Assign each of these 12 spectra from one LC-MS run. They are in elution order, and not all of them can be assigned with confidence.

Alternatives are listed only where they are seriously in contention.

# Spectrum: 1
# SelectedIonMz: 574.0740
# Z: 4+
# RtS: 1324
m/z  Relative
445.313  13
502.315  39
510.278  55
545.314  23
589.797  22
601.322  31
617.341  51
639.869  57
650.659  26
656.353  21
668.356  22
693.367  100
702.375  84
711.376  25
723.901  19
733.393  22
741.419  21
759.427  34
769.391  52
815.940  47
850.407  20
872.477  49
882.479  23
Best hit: AGRQVQEIHLTTSLEQGGIKK (probable, 90%)
Peak assignments: 445.313 = y4 | 759.427 = y7 | 741.419 = y20+++ | 769.391 = b7 | 882.479 = b8 | 510.278 = b9++ | 617.341 = b11++ | 711.376 = b13++ | 702.375 = b13-H2O++

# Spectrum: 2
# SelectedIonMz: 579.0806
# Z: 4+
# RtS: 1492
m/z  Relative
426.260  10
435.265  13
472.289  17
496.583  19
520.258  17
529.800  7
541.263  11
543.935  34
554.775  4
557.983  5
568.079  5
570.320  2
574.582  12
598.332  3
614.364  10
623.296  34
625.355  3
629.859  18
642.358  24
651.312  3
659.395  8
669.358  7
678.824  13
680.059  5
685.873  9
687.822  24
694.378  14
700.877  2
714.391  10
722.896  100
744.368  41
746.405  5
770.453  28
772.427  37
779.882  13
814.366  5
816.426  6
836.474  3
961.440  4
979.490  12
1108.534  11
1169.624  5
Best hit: VERGTVKVGETVDLVGLRETR (probable, 90%)
Peak assignments: 472.289 = y8++ | 529.800 = y9++ | 629.859 = y11++ | 694.378 = y12++ | 722.896 = y13++ | 772.427 = y14++ | 836.474 = y15++ | 557.983 = y15+++ | 642.358 = b6 | 770.453 = b7 | 435.265 = b8++ | 685.873 = b13++ | 680.059 = b19+++ | 714.391 = y6-NH3 | 426.260 = b8-H2O++ | 614.364 = a6 | 574.582 = parent-H2O++++

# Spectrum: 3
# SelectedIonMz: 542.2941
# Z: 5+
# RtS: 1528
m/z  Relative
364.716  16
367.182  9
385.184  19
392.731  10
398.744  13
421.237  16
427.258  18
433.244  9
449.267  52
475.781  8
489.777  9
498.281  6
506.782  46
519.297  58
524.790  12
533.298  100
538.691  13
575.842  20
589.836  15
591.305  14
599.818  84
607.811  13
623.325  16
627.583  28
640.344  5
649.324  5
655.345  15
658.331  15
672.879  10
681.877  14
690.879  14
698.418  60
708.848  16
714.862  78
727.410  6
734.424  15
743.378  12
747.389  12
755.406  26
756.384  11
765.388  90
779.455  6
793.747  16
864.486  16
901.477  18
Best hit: SLKEISRNHITTEWDTPRPSARL (probable, 90%)
Peak assignments: 398.744 = y7++ | 449.267 = y8++ | 506.782 = y9++ | 599.818 = y10++ | 714.862 = y12++ | 765.388 = y13++ | 793.747 = y20+++ | 533.298 = b9++ | 589.836 = b10++ | 690.879 = b12++ | 755.406 = b13++ | 779.455 = y7-NH3 | 591.305 = y10-NH3++ | 655.345 = y11-H2O++ | 756.384 = y13-H2O++ | 524.790 = b9-NH3++ | 681.877 = b12-H2O++ | 538.691 = parent-H2O^5

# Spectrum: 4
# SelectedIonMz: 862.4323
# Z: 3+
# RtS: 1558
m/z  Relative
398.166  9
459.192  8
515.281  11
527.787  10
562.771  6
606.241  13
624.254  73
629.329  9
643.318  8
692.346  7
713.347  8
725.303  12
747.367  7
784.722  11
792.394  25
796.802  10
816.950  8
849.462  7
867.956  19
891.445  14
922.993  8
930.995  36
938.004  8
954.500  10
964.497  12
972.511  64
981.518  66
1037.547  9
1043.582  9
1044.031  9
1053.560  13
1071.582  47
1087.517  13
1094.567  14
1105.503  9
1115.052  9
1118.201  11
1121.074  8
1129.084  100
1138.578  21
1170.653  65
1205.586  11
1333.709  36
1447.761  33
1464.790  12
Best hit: LKNLQNSSSVVYNKGVETPESYE (probable, 90%)
Peak assignments: 624.254 = y5 | 725.303 = y6 | 972.511 = b9 | 1071.582 = b10 | 1170.653 = b11 | 1333.709 = b12 | 1447.761 = b13 | 816.950 = b15++ | 930.995 = b17++ | 981.518 = b18++ | 1094.567 = b20++ | 606.241 = y5-H2O | 954.500 = b9-H2O | 1053.560 = b10-H2O | 527.787 = b10-NH3++ | 1129.084 = b21-H2O++ | 1043.582 = a10

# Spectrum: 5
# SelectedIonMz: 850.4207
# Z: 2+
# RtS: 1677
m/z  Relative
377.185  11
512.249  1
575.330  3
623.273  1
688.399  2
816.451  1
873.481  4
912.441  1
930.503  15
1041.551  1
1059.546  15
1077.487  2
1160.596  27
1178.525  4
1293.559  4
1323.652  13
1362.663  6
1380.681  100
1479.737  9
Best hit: TAFGVSFEGTVLNSDR (possible, 60%); else something else (possible, 40%)
Peak assignments: 1380.681 = y13 | 377.185 = b4 | 1323.652 = b13 | 1362.663 = y13-H2O

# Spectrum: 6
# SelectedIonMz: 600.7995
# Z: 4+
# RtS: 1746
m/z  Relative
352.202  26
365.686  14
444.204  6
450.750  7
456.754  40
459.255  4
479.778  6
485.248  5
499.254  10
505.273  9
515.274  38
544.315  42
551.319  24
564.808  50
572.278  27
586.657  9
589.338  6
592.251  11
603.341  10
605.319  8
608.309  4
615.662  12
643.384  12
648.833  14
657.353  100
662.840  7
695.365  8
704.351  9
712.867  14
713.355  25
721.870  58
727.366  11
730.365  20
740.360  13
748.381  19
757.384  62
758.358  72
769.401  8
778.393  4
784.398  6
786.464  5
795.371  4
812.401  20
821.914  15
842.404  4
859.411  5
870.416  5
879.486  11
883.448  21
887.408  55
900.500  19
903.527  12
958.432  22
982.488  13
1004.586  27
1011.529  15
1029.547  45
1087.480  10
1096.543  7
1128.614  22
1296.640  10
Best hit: THLYGWEAENAVENARNQVAK (confident, 99%)
Peak assignments: 786.464 = y7 | 900.500 = y8 | 450.750 = y8++ | 1029.547 = y9 | 515.274 = y9++ | 1128.614 = y10 | 564.808 = y10++ | 657.353 = y12++ | 721.870 = y13++ | 757.384 = y14++ | 821.914 = y15++ | 352.202 = b3 | 572.278 = b5 | 758.358 = b6 | 887.408 = b7 | 444.204 = b7++ | 958.432 = b8 | 1087.480 = b9 | 1011.529 = y9-H2O | 1296.640 = y12-NH3 | 648.833 = y12-NH3++ | 712.867 = y13-H2O++ | 713.355 = y13-NH3++ | 748.381 = y14-H2O++ | 740.360 = b6-H2O | 592.251 = b10-H2O++ | 730.365 = a6 | 859.411 = a7

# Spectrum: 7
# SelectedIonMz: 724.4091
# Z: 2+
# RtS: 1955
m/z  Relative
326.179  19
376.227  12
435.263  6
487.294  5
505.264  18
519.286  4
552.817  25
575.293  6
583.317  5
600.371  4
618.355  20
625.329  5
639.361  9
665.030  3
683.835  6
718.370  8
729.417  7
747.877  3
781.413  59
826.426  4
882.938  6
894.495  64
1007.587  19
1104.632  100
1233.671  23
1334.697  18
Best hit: ITEPIIYIETQK (confident, 99%)
Peak assignments: 505.264 = y4 | 618.355 = y5 | 781.413 = y6 | 894.495 = y7 | 1007.587 = y8 | 1104.632 = y9 | 552.817 = y9++ | 1233.671 = y10 | 1334.697 = y11 | 487.294 = int PIIY | 519.286 = int IYIE | 729.417 = int PIIYIE

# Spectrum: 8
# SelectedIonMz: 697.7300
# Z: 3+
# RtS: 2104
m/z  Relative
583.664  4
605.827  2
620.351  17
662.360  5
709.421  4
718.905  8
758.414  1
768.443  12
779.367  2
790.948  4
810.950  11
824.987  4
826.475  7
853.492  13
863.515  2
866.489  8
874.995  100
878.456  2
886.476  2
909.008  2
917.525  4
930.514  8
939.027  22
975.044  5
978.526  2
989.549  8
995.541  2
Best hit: LTQPAYVALRDAFRLGATK (probable, 90%)
Peak assignments: 863.515 = y8 | 978.526 = y9 | 709.421 = y13++ | 790.948 = y14++ | 826.475 = y15++ | 874.995 = y16++ | 583.664 = y16+++ | 939.027 = y17++ | 989.549 = y18++ | 866.489 = y16-NH3++ | 930.514 = y17-NH3++ | 605.827 = b11-H2O++

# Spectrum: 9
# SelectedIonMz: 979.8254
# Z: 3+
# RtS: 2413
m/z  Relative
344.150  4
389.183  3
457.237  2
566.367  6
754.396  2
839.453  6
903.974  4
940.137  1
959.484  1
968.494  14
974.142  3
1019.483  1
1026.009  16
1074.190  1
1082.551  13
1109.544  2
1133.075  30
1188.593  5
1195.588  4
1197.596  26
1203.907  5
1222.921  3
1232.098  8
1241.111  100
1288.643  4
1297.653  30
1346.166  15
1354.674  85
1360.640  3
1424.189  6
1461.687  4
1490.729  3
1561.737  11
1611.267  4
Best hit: TQNLSETIDEEGLGRVSSEAQEYILR (probable, 90%)
Peak assignments: 1195.588 = y10 | 754.396 = y13++ | 839.453 = y15++ | 903.974 = y16++ | 968.494 = y17++ | 1026.009 = y18++ | 1082.551 = y19++ | 1133.075 = y20++ | 1197.596 = y21++ | 1241.111 = y22++ | 1297.653 = y23++ | 1354.674 = y24++ | 457.237 = b4 | 959.484 = y17-H2O++ | 1188.593 = y21-H2O++ | 1232.098 = y22-H2O++ | 1288.643 = y23-H2O++ | 1346.166 = y24-NH3++ | 974.142 = parent-NH3+++

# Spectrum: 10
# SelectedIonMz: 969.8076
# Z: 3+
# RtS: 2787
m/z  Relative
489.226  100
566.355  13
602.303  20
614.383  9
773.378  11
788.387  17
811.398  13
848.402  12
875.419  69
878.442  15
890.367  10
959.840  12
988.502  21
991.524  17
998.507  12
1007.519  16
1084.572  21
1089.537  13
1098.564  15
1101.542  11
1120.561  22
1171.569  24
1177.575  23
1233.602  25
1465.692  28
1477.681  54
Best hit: EGVKYFSPVYLFDEGSTISWIPC(+57.02)GR (probable, 90%)
Peak assignments: 489.226 = y4 | 602.303 = y5 | 788.387 = y6 | 875.419 = y7 | 988.502 = y8 | 1233.602 = y11 | 1477.681 = y13 | 811.398 = b7 | 1007.519 = b9 | 773.378 = b13++

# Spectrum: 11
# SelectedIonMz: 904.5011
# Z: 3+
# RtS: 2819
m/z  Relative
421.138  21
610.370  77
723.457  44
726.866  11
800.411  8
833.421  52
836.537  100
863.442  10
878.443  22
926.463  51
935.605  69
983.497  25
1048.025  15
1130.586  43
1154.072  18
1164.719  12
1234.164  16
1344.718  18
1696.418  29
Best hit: GFLGAKQLEDALTGM(+15.99)DLVIIPAGIPR (possible, 60%); else something else (possible, 40%)
Peak assignments: 610.370 = y6 | 723.457 = y7 | 836.537 = y8 | 935.605 = y9 | 1130.586 = b11 | 1344.718 = b13 | 421.138 = int TGM(+15.99)D

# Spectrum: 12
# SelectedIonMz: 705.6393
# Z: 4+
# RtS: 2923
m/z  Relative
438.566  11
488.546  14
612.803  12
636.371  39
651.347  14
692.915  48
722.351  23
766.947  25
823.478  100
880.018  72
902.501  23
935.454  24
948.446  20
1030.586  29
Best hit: VNFTEEDLLINFLAAVKSVETNKPK (probable, 90%)
Peak assignments: 902.501 = y8 | 1030.586 = y9 | 636.371 = y12++ | 692.915 = y13++ | 823.478 = y15++ | 880.018 = y16++ | 948.446 = b8

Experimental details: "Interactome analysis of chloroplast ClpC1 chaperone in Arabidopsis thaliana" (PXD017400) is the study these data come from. The sample originates from Arabidopsis thaliana. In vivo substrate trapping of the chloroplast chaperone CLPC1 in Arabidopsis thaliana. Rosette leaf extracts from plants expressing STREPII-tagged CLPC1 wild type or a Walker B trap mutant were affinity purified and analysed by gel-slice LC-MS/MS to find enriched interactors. Sample conditions: material: rosette leaf, StrepTactin affinity eluate. The peptides result from digestion with trypsin. The peptides were measured on Q Exactive.